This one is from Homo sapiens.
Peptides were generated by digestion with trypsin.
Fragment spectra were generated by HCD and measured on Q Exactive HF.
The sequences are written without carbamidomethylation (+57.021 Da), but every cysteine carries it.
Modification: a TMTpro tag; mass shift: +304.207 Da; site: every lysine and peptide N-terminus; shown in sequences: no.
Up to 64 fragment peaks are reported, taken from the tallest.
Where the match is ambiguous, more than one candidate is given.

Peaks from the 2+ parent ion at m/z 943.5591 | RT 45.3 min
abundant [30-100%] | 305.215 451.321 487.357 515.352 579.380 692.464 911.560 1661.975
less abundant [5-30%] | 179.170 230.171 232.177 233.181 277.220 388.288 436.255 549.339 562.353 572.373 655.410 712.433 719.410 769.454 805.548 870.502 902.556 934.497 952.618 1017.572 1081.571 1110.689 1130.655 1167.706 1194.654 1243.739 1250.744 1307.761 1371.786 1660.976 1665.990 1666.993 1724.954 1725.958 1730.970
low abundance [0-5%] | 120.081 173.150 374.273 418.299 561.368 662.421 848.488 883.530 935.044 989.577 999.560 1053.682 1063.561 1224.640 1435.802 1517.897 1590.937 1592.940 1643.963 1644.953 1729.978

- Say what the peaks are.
  451.32	y1 +K
579.38	y2 +Q
692.46	y3 +I
805.55	y4 +I
952.62	y5 +F
1110.69	y7 +GT
1167.71	y8 +G
515.35	b2 +PI
572.37	b3 +G
719.41	b4 +M(ox)
934.50	b7 +GGT
1081.57	b8 +F
1194.65	b9 +I
1435.80	b11 +IQ
561.37	y2-H2O
562.35	y2-NH3
1250.74	y9-CH4SO
1307.76	y10-CH4SO
655.41	b4-CH4SO
712.43	b5-CH4SO
769.45	b6-CH4SO
870.50	b7-CH4SO
1017.57	b8-CH4SO
1063.56	b8-H2O
1130.66	b9-CH4SO
1243.74	b10-CH4SO
374.27	a1
487.36	a2
911.56	precursor-CH4SO^2+
935.04	precursor-NH3^2+
120.08	immonium F
305.22	tag ion

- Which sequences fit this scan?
  PIGM(ox)GGTFIIQK
Confidence in the match: high, 99%

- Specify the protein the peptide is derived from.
  Ester hydrolase C11orf54 (C11orf54, Q9H0W9), residues 200 to 211.

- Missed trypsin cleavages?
  Missed cleavages: none.

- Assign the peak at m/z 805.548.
  The signal at m/z 805.548 corresponds to y4, namely the last 4 residues (IIQK), charge 1+.

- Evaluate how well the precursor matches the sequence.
  m/z calculated: 943.5569. Resulting error: +2.3 ppm.